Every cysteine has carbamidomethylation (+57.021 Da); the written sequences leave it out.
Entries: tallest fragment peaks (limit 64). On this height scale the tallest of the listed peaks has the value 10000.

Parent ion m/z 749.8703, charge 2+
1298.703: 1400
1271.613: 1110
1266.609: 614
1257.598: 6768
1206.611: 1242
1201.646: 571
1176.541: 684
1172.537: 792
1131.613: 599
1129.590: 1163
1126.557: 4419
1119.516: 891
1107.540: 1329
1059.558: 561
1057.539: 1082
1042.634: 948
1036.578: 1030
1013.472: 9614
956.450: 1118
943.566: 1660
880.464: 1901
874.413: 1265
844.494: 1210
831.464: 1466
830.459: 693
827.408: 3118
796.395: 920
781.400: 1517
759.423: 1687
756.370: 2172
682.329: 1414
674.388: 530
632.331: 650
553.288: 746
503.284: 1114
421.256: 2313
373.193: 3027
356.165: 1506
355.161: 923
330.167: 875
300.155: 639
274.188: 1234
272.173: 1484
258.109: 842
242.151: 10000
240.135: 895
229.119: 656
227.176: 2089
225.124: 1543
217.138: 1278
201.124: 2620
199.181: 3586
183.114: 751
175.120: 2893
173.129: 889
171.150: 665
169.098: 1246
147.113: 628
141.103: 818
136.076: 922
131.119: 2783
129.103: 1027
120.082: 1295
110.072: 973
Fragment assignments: {"y1": 175.120, "y2": 274.188, "y3": 421.256, "y6": 756.370, "y7": 827.408, "y8": 956.450, "y9": 1013.472, "y10": 1126.557, "y11": 1257.598, "b2": 242.151, "b3": 373.193, "y5-NH3": 682.329, "b2-NH3": 225.124, "b3-NH3": 356.165, "internal-GEA": 258.109, "internal-IGE": 300.155, "F immonium": 120.082, "Y immonium": 136.076}
Leading candidate: LQMIGEAGYDFVR
Confidence: 0.99
PTMs: none
Formula: C67H103N17O20S
Mass error: -1.7 ppm
Backbone bonds with an ion: 9 of 12
Protein match: ATP synthase subunit a (atpB, A0ABY3YZG5)
Location: 75-87
Species: Streptomyces rimosus
Measured neutral mass: 1497.726 Da
Residues the ladder does not order: L1-Q2, G8-D10

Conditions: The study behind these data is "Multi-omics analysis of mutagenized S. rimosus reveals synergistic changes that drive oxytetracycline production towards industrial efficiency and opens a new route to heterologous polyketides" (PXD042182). Sample species: Streptomyces rimosus subsp. rimosus. The sample: material: cells. Peptides were produced with trypsin as the protease. The instrument in this experiment was Q Exactive HF. Charge deconvolution was applied to those fragments whose charge was readable.